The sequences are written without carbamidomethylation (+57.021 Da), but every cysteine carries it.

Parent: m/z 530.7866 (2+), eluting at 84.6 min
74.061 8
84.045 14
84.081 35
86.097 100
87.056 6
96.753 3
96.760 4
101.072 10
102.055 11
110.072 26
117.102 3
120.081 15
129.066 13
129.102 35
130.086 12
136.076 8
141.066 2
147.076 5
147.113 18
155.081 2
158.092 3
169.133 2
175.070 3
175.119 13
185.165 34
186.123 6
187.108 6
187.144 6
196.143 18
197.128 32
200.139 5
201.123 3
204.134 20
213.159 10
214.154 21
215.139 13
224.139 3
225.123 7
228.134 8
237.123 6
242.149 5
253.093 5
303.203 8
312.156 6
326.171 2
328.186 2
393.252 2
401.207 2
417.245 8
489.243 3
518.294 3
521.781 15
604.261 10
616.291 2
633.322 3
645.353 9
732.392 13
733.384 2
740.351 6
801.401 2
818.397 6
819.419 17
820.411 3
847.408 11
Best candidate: QISSDLNVGK [99%]
Modified residues: none
Elemental formula: C44H77N13O17
Theoretical neutral mass: 1059.5560 Da
Error: +2.5 ppm
Explained intensity: 59%
Bonds covered: 7 of 9
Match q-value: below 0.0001
Neutral mass: 1059.559 Da
What each peak is: [(84.045, "Q-NH3 immonium"), (84.081, "K-NH3 immonium"), (86.097, "L/I immonium"), (87.056, "N immonium"), (101.072, "a1"), (129.102, "y1-H2O"), (130.086, "y1-NH3"), (147.076, "int SS-CO"), (147.113, "y1"), (175.070, "int SS"), (186.123, "y2-H2O"), (187.108, "y2-NH3"), (200.139, "int LN-CO"), (201.123, "int IS"), (204.134, "y2"), (214.154, "a2"), (224.139, "b2-H2O"), (225.123, "b2-NH3"), (228.134, "int LN"), (242.149, "b2"), (303.203, "y3"), (312.156, "b3-NH3"), (401.207, "y8-H2O^2+"), (417.245, "y4"), (521.781, "parent-H2O^2+"), (645.353, "y6"), (732.392, "y7"), (740.351, "b7-H2O"), (801.401, "y8-H2O"), (819.419, "y8")]

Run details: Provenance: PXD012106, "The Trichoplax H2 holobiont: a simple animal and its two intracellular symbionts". The biological material was derived from Trichoplax sp. H2. The protease used was trypsin. MS2 spectra: HCD, acquired on Q Exactive.